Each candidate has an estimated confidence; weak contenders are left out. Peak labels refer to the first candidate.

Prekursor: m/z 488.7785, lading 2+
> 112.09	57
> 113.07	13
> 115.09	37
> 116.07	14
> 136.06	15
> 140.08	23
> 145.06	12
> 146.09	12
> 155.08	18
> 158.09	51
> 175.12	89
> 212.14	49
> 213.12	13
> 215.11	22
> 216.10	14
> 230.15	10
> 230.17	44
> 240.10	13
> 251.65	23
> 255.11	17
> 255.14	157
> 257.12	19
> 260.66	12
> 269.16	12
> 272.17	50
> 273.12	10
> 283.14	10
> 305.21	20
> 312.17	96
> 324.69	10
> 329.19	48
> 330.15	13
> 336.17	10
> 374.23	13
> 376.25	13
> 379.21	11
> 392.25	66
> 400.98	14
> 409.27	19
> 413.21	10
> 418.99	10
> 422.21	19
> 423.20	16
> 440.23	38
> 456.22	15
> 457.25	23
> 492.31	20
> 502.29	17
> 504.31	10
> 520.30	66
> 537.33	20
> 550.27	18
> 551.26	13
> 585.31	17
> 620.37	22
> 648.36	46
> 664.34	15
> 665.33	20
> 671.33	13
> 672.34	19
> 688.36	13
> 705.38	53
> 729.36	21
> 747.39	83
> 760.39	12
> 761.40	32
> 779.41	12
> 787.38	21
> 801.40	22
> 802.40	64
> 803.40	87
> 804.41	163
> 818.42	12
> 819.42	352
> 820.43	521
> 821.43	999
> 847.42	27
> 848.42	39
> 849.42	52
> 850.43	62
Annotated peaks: y1 = 175.12 | y2 = 272.17 | y3 = 329.19 | y4 = 457.25 | b1 = 376.25 | b3 = 520.30 | b4 = 648.36 | b5 = 705.38 | y1-NH3 = 158.09 | y2-NH3 = 255.14 | y3-NH3 = 312.17 | y4-NH3 = 440.23 | b3-H2O = 502.29 | b5-NH3 = 688.36 | a3 = 492.31 | a4 = 620.37 | imm(R-NH3) = 112.09 | cleaved tag = 305.21
Call: (tmtpro)-AGSQGPR
Conf.: 95%
Modifications: a TMTpro tag on the N-terminus | Theoretical neutral mass: 975.5422 Da | Error: +0.2 ppm | Share of listed intensity explained: 21% | Bond coverage: 5 of 6

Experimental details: Sample: Homo sapiens. Digestion protease: trypsin. The spectra come from Orbitrap Exploris 480, and fragmentation was by HCD.